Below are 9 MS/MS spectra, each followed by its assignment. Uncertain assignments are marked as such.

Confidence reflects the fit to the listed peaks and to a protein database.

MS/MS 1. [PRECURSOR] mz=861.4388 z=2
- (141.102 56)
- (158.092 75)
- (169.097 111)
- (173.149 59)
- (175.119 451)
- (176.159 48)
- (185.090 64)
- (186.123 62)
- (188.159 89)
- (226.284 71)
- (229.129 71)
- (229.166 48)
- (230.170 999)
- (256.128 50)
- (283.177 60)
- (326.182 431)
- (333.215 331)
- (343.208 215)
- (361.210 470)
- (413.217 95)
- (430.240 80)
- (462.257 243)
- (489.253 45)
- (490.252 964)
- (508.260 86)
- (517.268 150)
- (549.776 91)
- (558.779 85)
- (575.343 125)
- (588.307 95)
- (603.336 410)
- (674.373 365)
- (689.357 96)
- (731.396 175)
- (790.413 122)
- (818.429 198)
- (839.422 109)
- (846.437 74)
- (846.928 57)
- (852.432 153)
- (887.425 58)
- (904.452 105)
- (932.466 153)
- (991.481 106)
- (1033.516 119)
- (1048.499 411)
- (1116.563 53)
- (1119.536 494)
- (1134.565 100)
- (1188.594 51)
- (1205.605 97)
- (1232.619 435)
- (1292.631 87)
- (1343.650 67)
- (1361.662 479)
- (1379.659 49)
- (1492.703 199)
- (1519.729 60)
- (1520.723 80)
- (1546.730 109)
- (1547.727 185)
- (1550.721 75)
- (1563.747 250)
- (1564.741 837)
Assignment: [TMT6plex]-MELAGSNTTASSPAR, probability 0.99
Modified residues: a TMT 6/10/11-plex tag on the N-terminus
Monoisotopic mass: 1720.8617 Da
Explained intensity: 76%
Observed mass: 1720.863 Da
Labelled peaks: 141.102 internal PA-CO; 158.092 y1-NH3; 169.097 internal PA; 175.119 y1; 185.090 internal SP; 229.129 y2-NH3; 230.170 cleaved tag; 256.128 internal SPA; 326.182 y3-NH3; 333.215 a1; 343.208 y3; 361.210 b1; 413.217 y4-NH3; 430.240 y4; 462.257 a2; 490.252 b2; 517.268 y5; 575.343 a3; 588.307 y6; 603.336 b3; 674.373 b4; 689.357 y7; 731.396 b5; 818.429 b6; 852.432 p-H2O^2; 887.425 y9-NH3; 904.452 y9; 932.466 b7; 991.481 y10; 1033.516 b8; 1048.499 y11; 1116.563 b9-H2O; 1119.536 y12; 1134.565 b9; 1205.605 b10; 1232.619 y13; 1292.631 b11; 1343.650 y14-H2O; 1361.662 y14; 1379.659 b12

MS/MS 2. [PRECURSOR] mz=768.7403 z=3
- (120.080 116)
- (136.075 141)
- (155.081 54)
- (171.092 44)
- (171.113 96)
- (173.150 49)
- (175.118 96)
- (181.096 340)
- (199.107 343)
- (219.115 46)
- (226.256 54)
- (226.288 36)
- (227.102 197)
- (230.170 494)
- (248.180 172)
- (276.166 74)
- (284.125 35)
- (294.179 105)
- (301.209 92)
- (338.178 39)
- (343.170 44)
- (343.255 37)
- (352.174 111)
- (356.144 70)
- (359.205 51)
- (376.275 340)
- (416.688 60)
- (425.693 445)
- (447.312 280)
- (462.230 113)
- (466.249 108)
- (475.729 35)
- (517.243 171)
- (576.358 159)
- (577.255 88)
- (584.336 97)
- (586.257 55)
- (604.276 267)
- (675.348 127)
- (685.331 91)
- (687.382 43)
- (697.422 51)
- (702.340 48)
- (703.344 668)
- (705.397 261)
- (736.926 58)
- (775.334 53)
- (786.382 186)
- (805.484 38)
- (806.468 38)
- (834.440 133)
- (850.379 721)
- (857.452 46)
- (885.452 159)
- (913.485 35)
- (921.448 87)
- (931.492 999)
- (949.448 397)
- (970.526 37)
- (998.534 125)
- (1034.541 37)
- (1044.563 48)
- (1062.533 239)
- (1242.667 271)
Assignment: [TMT6plex]-DGDSVM[Oxidation]VLPTIPEEEAK[TMT6plex], probability 0.99
Modified residues: a TMT 6/10/11-plex tag on the N-terminus, oxidation on M6 and a TMT 6/10/11-plex tag on K17
Monoisotopic mass: 2303.1972 Da
Explained intensity: 73%
Observed mass: 2303.199 Da
Labelled peaks: 171.113 internal PT-CO; 181.096 internal PT-H2O; 199.107 internal PT; 227.102 internal PE; 230.170 cleaved tag; 356.144 internal PEE; 376.275 y1; 447.312 y2; 466.249 y6^2; 517.243 b3; 576.358 y3; 604.276 b4; 675.348 a5; 685.331 b5-H2O; 687.382 y4-H2O; 703.344 b5; 705.397 y4; 786.382 b6-CH4SO; 834.440 y5; 850.379 b6; 885.452 b7-CH4SO; 913.485 y6-H2O; 921.448 a7; 931.492 y6; 949.448 b7; 998.534 b8-CH4SO; 1034.541 a8; 1062.533 b8; 1242.667 y9

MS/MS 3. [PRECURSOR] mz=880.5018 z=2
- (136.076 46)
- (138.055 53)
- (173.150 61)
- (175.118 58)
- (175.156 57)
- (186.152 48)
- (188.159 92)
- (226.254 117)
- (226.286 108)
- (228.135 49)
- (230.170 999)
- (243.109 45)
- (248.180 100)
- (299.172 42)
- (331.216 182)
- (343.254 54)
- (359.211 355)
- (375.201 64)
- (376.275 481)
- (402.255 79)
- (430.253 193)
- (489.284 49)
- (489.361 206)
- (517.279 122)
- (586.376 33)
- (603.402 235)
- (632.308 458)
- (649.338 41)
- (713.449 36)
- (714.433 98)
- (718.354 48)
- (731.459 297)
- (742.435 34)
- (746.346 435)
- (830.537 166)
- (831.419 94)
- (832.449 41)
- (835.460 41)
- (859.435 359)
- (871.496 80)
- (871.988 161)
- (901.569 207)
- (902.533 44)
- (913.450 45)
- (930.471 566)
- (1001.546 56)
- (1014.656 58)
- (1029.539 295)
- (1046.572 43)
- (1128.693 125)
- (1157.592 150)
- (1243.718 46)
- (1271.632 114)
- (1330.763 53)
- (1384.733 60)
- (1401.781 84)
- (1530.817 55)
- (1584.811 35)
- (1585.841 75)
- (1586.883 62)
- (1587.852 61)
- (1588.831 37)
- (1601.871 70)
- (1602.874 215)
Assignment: [TMT6plex]-EASDNLAVQNLK[TMT6plex], probability 0.99
Modified residues: a TMT 6/10/11-plex tag on the N-terminus and a TMT 6/10/11-plex tag on K12
Monoisotopic mass: 1758.9882 Da
Explained intensity: 80%
Observed mass: 1758.989 Da
Labelled peaks: 228.135 internal NL; 230.170 cleaved tag; 243.109 internal QN; 299.172 internal NLA; 331.216 a1; 359.211 b1; 376.275 y1; 402.255 a2; 430.253 b2; 489.284 a3; 489.361 y2; 517.279 b3; 586.376 y3-NH3; 603.402 y3; 632.308 b4; 713.449 y4-H2O; 714.433 y4-NH3; 718.354 a5; 731.459 y4; 746.346 b5; 830.537 y5; 859.435 b6; 871.496 p-H2O^2; 871.988 p-NH3^2; 901.569 y6; 913.450 b7-NH3; 930.471 b7; 1001.546 a8; 1014.656 y7; 1029.539 b8; 1128.693 y8; 1157.592 b9; 1243.718 y9; 1271.632 b10; 1330.763 y10; 1384.733 b11; 1401.781 y11

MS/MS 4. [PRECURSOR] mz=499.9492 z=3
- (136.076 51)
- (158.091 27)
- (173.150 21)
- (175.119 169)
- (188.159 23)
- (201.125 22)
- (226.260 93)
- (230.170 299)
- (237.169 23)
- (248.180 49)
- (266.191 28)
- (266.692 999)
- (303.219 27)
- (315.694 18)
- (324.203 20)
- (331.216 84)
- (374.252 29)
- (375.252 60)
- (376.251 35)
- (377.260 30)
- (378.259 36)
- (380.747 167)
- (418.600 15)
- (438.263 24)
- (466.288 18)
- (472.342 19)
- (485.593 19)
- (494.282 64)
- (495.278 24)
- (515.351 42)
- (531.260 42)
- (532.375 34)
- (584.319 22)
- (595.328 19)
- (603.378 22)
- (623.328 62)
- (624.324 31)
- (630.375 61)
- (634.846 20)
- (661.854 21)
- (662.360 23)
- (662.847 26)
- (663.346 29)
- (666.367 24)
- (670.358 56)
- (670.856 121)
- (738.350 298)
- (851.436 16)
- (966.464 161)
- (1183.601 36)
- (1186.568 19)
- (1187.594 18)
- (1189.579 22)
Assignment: [TMT6plex]-TYEDIDK[TMT6plex]R, probability 0.99
Modified residues: a TMT 6/10/11-plex tag on the N-terminus and a TMT 6/10/11-plex tag on K7
Monoisotopic mass: 1496.8241 Da
Explained intensity: 73%
Observed mass: 1496.826 Da
Labelled peaks: 136.076 immonium Y; 158.091 y1-NH3; 175.119 y1; 230.170 cleaved tag; 266.692 y2^2; 303.219 a1; 315.694 y3-NH3^2; 324.203 y3^2; 331.216 b1; 380.747 y4^2; 438.263 y5^2; 466.288 a2; 494.282 b2; 515.351 y2-NH3; 532.375 y2; 584.319 y7^2; 595.328 a3; 623.328 b3; 630.375 y3-NH3; 662.360 b7^2; 738.350 b4; 851.436 b5; 966.464 b6

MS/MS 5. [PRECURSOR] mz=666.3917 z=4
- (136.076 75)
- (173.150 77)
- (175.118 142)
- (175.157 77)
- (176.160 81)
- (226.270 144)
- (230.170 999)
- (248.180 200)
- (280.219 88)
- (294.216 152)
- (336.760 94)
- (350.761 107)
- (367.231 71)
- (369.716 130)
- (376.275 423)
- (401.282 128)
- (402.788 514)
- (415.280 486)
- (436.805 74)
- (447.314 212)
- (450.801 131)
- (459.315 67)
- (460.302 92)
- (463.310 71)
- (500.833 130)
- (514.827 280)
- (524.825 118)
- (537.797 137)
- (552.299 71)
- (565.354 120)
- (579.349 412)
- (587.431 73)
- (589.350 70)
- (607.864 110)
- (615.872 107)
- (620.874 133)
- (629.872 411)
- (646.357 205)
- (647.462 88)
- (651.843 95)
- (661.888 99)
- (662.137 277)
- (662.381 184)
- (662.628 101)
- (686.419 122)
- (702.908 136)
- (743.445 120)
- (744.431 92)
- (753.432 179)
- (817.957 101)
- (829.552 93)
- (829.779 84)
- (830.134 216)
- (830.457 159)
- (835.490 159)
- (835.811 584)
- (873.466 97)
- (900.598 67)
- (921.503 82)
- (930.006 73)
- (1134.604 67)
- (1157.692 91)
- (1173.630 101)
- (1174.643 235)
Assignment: [TMT6plex]-K[TMT6plex]LEAQETLNEEDK[TMT6plex]AK[TMT6plex], probability 0.99
Modified residues: a TMT 6/10/11-plex tag on the N-terminus, a TMT 6/10/11-plex tag on K1, a TMT 6/10/11-plex tag on K13 and a TMT 6/10/11-plex tag on K15
Monoisotopic mass: 2661.5360 Da
Explained intensity: 59%
Observed mass: 2661.538 Da
Labelled peaks: 230.170 cleaved tag; 294.216 b1^2; 350.761 b2^2; 376.275 y1; 402.788 y3^2; 415.280 b3^2; 447.314 y2; 450.801 b4^2; 460.302 y4^2; 514.827 b5^2; 524.825 y5^2; 579.349 b6^2; 587.431 b1; 589.350 y6^2; 620.874 b7-H2O^2; 629.872 b7^2; 646.357 y7^2; 661.888 p-H2O^4; 662.137 p-NH3^4; 686.419 b8^2; 702.908 y8^2; 743.445 b9^2; 744.431 y9-H2O^2; 753.432 y9^2; 817.957 y10^2; 829.552 b3; 873.466 y11-NH3^2; 900.598 b4; 930.006 b12^2; 1157.692 b6

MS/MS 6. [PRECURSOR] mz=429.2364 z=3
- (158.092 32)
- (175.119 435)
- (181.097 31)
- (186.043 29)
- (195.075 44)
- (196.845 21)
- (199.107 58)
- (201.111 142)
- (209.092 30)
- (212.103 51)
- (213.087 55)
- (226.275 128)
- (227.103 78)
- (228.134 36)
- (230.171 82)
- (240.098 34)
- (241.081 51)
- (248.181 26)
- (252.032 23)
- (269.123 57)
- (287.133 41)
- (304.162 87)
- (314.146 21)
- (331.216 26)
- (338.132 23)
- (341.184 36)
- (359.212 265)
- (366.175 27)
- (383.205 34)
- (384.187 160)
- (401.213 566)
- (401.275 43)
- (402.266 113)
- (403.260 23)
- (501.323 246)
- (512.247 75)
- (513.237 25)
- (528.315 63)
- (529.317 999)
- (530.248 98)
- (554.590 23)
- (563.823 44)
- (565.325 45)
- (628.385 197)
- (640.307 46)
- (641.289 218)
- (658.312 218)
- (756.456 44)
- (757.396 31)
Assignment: [TMT6plex]-EAVVQEPER, probability 0.99
Modified residues: a TMT 6/10/11-plex tag on the N-terminus
Monoisotopic mass: 1284.6877 Da
Explained intensity: 79%
Observed mass: 1284.687 Da
Labelled peaks: 158.092 y1-NH3; 175.119 y1; 199.107 internal EP-CO; 201.111 y3^2; 209.092 internal EP-H2O; 227.103 internal EP; 228.134 internal VQ; 230.171 cleaved tag; 287.133 y2-NH3; 304.162 y2; 331.216 a1; 359.212 b1; 383.205 y3-H2O; 384.187 y3-NH3; 401.213 y3; 501.323 a3; 512.247 y4-H2O; 513.237 y4-NH3; 529.317 b3; 530.248 y4; 628.385 b4; 640.307 y5-H2O; 641.289 y5-NH3; 658.312 y5

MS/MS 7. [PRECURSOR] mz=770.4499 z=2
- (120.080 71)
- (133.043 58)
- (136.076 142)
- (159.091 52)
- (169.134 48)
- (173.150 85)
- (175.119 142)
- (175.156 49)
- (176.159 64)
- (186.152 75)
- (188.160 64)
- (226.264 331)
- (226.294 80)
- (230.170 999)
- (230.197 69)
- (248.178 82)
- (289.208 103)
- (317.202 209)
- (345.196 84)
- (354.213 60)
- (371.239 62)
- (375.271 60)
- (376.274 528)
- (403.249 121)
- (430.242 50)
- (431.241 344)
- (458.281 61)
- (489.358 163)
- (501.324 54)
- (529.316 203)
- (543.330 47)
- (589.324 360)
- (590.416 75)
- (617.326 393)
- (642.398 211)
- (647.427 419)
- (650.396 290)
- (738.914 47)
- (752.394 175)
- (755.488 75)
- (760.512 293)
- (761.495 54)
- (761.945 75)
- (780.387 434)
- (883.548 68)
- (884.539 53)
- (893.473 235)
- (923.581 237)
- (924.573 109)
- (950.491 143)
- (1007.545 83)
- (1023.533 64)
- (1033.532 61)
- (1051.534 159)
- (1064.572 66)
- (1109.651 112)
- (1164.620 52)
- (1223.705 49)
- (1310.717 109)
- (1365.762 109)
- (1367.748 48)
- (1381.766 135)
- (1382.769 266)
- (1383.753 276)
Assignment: [TMT6plex]-SNWYLGTIK[TMT6plex], probability 0.99
Modified residues: a TMT 6/10/11-plex tag on the N-terminus and a TMT 6/10/11-plex tag on K9
Monoisotopic mass: 1538.8863 Da
Explained intensity: 59%
Observed mass: 1538.885 Da
Labelled peaks: 136.076 immonium Y; 159.091 immonium W; 230.170 cleaved tag; 289.208 a1; 317.202 b1; 376.274 y1; 403.249 a2; 431.241 b2; 489.358 y2; 589.324 a3; 617.326 b3; 647.427 y4; 752.394 a4; 760.512 y5; 761.945 p-NH3^2; 780.387 b4; 893.473 b5; 923.581 y6; 950.491 b6; 1033.532 b7-H2O; 1051.534 b7; 1109.651 y7; 1164.620 b8; 1223.705 y8

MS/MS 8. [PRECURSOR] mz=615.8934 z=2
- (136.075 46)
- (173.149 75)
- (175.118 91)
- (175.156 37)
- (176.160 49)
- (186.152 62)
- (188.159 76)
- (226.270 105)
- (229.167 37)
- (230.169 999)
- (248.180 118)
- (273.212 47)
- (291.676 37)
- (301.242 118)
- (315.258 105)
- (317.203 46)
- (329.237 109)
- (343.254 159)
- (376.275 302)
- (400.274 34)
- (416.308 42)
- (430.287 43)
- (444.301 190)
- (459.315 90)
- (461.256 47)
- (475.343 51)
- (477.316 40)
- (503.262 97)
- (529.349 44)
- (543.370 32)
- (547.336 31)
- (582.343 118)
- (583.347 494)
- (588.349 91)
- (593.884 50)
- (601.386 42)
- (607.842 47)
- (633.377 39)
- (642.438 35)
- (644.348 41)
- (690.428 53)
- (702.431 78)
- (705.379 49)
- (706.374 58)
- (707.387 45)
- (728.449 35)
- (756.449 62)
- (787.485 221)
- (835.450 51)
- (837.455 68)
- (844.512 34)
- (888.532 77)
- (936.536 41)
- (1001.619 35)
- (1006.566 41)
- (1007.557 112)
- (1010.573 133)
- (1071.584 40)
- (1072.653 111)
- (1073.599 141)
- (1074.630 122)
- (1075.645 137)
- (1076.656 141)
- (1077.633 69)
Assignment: [TMT6plex]-ITPSQVK[TMT6plex], probability 0.65; [TMT6plex]-LTPSQVK[TMT6plex], probability 0.35
I/L variants: identical fragment masses.
Observed mass: 1229.772 Da
Labelled peaks for the first candidate: 230.169 cleaved tag; 315.258 a1; 343.254 b1; 376.275 y1; 416.308 a2; 444.301 b2; 475.343 y2; 690.428 y4; 728.449 a5; 756.449 b5; 787.485 y5; 888.532 y6

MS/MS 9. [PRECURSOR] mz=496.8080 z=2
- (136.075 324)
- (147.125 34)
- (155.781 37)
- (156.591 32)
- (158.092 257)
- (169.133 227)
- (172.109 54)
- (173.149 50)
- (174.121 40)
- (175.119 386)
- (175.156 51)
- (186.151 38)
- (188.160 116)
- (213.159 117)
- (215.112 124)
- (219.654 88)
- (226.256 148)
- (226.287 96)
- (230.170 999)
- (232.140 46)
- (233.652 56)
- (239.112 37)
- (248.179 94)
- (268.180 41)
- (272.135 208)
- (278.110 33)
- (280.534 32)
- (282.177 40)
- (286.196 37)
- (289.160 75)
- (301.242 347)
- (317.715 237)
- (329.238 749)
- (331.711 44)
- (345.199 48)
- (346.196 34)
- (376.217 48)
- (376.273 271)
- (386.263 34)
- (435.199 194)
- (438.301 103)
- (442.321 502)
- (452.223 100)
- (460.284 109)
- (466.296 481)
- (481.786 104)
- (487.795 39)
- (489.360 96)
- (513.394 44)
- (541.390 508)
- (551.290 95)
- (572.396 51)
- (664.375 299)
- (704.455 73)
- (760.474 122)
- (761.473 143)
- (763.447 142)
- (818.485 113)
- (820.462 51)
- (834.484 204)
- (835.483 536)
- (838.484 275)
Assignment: [TMT6plex]-VLVYGGR, probability 0.99
Modified residues: a TMT 6/10/11-plex tag on the N-terminus
Monoisotopic mass: 991.6018 Da
Explained intensity: 57%
Observed mass: 991.601 Da
Labelled peaks: 136.075 immonium Y; 158.092 y1-NH3; 175.119 y1; 213.159 internal LV; 215.112 y2-NH3; 230.170 cleaved tag; 232.140 y2; 272.135 y3-NH3; 278.110 internal YGG; 289.160 y3; 301.242 a1; 329.238 b1; 435.199 y4-NH3; 442.321 b2; 452.223 y4; 487.795 p-H2O^2; 513.394 a3; 541.390 b3; 551.290 y5; 664.375 y6; 704.455 b4; 761.473 b5; 818.485 b6

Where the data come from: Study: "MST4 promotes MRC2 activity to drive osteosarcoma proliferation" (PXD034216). Sample organism: Homo sapiens. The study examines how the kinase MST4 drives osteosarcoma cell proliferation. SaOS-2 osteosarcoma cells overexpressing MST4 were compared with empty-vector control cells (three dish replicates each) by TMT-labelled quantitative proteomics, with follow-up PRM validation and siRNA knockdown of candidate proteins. The sample: strain: SaOS-2; material: osteosarcoma cells; tmt mix: MST4 overexpression and empty vector control, three replicates each. enzyme=trypsin. Precursors were fragmented using HCD; instrument: Orbitrap Fusion.